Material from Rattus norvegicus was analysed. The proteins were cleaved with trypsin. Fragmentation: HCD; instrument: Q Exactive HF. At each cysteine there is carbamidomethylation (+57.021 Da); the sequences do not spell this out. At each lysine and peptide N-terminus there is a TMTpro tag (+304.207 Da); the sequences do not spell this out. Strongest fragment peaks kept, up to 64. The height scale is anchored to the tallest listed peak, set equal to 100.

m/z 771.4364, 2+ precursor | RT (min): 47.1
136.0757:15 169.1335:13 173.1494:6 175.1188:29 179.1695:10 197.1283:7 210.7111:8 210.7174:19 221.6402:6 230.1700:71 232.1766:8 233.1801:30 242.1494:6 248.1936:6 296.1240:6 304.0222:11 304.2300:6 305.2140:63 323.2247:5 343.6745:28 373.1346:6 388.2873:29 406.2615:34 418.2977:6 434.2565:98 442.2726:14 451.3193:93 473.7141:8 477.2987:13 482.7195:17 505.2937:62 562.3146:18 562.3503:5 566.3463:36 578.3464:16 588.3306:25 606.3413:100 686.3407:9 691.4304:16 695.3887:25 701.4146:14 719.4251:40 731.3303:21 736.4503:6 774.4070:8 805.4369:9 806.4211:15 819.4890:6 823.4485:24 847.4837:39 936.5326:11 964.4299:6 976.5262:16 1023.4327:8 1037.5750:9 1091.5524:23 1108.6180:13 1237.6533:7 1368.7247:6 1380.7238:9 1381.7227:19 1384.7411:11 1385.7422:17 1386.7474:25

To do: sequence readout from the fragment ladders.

The precursor at m/z 771.4364 with charge 2+ has a neutral mass of 1540.858 Da.

y-ion series, C-terminus onward, starting at 19.018 (water plus a proton):
y1 451.3193: +432.3015 = K(+304.21)
y2 566.3463: +115.0270 = D
y3 695.3887: +129.0424 = E
y4 823.4485: +128.0598 = Q
y5 936.5326: +113.0841 = L/I
y6 1037.5750: +101.0424 = T
y7 1108.6180: +71.0430 = A
Subtracting the last y ion from MH+: 433.25 = E with the terminal +304.21

b ladder from the N-terminus, baseline proton = 1.007:
b1 434.2565: +433.2492 = E with the terminal +304.21
b2 505.2937: +71.0372 = A
b3 606.3413: +101.0476 = T
b4 719.4251: +113.0838 = L/I
b5 847.4837: +128.0586 = Q
b6 976.5262: +129.0425 = E
b7 1091.5524: +115.0262 = D
From the last b ion up to MH+ less water: 432.30 = K(+304.21)

The peptide assignment is EATIQEDK, for which the calculated mass is 1540.859 Da. These steps cannot tell L from I.

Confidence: 0.99
Fragment assignments: y1 +K at 451.3193, y2 +D at 566.3463, y3 +E at 695.3887, y4 +Q at 823.4485, y5 +I at 936.5326, y6 +T at 1037.5750, y7 +A at 1108.6180, b1 +E at 434.2565, b2 +A at 505.2937, b3 +T at 606.3413, b4 +I at 719.4251, b5 +Q at 847.4837, b6 +E at 976.5262, b7 +D at 1091.5524, y4-H2O at 805.4369, y4-NH3 at 806.4211, b3-H2O at 588.3306, b4-H2O at 701.4146, a1 at 406.2615, a2 at 477.2987, a3 at 578.3464, a4 at 691.4304, a5 at 819.4890, int IQ at 242.1494, int QED at 373.1346, intact tag at 305.2140